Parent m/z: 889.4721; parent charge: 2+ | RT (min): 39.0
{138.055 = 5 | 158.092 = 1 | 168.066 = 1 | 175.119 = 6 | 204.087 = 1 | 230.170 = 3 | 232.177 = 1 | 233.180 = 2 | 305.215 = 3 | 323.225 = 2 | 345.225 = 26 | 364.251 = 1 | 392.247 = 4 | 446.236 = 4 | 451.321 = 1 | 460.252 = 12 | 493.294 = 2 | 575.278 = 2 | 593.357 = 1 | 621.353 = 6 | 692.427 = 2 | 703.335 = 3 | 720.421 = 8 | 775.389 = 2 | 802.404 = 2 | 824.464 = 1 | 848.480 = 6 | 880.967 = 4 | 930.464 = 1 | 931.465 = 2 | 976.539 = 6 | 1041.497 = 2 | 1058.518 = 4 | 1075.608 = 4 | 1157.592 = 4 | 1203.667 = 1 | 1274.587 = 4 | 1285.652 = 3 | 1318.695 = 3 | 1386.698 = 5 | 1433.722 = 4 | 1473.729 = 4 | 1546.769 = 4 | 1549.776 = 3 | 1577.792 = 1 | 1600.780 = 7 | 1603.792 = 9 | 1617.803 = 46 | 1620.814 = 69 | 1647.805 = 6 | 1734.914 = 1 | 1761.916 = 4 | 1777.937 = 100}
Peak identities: y1-NH3 158.092; y1 175.119; tag ion 305.215; y3 345.225; a1 364.251; b1 392.247; y4 460.252; b2 493.294; y5 575.278; a3 593.357; b3 621.353; a4 692.427; y6 703.335; b4 720.421; y7 802.404; b5 848.480; precursor-NH3++ 880.967; y8 930.464; b6 976.539; y9-NH3 1041.497; y9 1058.518; b7 1075.608; y10 1157.592; b8 1203.667; y11 1285.652; b9 1318.695; y12 1386.698; b10 1433.722; precursor 1777.937
Peptide: [+304.2071]-STQVQQVQDDGLR [high]
PTMs: a TMTpro tag on the N-terminus
Intensity explained: 56%
Backbone bonds with an ion: 11 of 12
Protein: Spectrin beta chain, non-erythrocytic 2 (Sptbn2, Q9QWN8)
Taxon: Rattus norvegicus
Cleavage: one end was not made by the enzyme

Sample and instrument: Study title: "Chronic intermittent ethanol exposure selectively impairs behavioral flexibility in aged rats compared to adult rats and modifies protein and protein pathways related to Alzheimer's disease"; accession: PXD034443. In terms of species, the sample is from Rattus norvegicus. Conditions of this sample: material: hippocampus; time: aged (70 weeks old at start); tmt mix: ethanol gavage and water gavage rats; fraction: 12. The peptides result from digestion with trypsin. Which instrument? Q Exactive HF.